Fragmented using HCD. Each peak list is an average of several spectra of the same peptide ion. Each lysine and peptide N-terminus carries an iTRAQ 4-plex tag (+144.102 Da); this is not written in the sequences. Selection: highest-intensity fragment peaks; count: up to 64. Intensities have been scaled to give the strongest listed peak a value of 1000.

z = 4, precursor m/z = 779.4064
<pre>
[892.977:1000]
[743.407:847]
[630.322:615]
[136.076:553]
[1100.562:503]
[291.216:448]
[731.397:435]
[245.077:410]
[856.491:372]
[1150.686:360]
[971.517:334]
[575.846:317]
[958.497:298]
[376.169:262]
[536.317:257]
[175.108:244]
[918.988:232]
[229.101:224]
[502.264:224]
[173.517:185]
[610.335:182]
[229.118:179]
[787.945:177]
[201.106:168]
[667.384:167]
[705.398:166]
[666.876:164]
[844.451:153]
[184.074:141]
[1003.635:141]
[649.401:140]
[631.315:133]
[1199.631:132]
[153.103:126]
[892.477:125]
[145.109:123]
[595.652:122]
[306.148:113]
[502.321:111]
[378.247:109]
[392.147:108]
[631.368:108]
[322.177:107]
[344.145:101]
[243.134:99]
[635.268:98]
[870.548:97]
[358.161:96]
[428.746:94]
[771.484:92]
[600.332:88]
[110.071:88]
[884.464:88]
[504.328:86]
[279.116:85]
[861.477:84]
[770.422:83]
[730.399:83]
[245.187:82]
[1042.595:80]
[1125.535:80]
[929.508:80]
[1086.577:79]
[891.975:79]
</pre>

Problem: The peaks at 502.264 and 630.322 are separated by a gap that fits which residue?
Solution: Gap of 128.058 observed, consistent with residue mass 128.059 for glutamine (Q).

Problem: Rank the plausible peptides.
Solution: EIDQLIDEVMPMFMQPNKYNVK, confident

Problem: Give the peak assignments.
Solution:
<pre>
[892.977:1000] y12 2+
[743.407:847] b5
[630.322:615] b4
[136.076:553] imm(Y)
[1100.562:503] b8
[291.216:448] y1
[731.397:435] ?
[245.077:410] int(DE)
[856.491:372] b6
[1150.686:360] y7
[971.517:334] b7
[575.846:317] y7 2+
[958.497:298] y13 2+
[376.169:262] int(PMF)
[536.317:257] ?
[175.108:244] ?
[918.988:232] ?
[229.101:224] int(MP)
[502.264:224] b3
[173.517:185] ?
[610.335:182] ?
[229.118:179] int(ID)
[787.945:177] ?
[201.106:168] int(MP-CO)
[667.384:167] ?
[705.398:166] y9 2+
[666.876:164] ?
[844.451:153] y11 2+
[184.074:141] ?
[1003.635:141] ?
[649.401:140] ?
[631.315:133] b4 iso1
[1199.631:132] b9
[153.103:126] ?
[892.477:125] ?
[145.109:123] cleaved tag
[595.652:122] y12 3+
[306.148:113] ?
[502.321:111] ?
[378.247:109] ?
[392.147:108] ?
[631.368:108] y8-NH3 2+
[322.177:107] ?
[344.145:101] int(DEV)
[243.134:99] ?
[635.268:98] int(PMFMQ)
[870.548:97] ?
[358.161:96] int(IDE)
[428.746:94] ?
[771.484:92] ?
[600.332:88] ?
[110.071:88] ?
[884.464:88] y12-NH3 2+
[504.328:86] y3
[279.116:85] int(MF)
[861.477:84] ?
[770.422:83] y10-NH3 2+
[730.399:83] ?
[245.187:82] ?
[1042.595:80] ?
[1125.535:80] ?
[929.508:80] ?
[1086.577:79] ?
[891.975:79] ?
</pre>